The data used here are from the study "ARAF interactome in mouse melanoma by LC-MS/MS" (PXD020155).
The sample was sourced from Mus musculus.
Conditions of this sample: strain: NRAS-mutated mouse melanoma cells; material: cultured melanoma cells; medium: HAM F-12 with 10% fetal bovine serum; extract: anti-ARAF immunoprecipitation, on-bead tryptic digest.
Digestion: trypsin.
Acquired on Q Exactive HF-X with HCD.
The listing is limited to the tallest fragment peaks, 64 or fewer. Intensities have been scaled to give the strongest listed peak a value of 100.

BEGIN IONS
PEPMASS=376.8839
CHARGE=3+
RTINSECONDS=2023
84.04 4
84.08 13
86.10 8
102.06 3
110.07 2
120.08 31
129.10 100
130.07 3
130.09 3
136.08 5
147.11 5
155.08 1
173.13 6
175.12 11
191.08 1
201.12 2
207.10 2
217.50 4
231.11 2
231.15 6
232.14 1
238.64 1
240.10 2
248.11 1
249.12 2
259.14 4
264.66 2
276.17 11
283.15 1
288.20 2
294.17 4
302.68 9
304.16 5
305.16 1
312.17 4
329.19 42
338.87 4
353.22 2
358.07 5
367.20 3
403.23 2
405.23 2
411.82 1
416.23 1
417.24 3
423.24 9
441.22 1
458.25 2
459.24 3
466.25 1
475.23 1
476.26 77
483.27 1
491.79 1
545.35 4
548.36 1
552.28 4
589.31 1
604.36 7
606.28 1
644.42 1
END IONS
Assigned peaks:
mz,ion
84.04,immonium E-H2O
84.08,immonium K-NH3
86.10,immonium L/I
102.06,a1
175.12,y1
240.10,b2-H2O
264.66,y4-NH3++
288.20,y2
417.24,y3
491.79,y8-NH3++
545.35,y4
644.42,y5
Proposed sequence: EQNLVKELR 0.90
Modified residues: none
Theoretical neutral mass: 1127.6299 Da
Mass error: -0.0 ppm
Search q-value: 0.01
Measured neutral mass: 1127.630 Da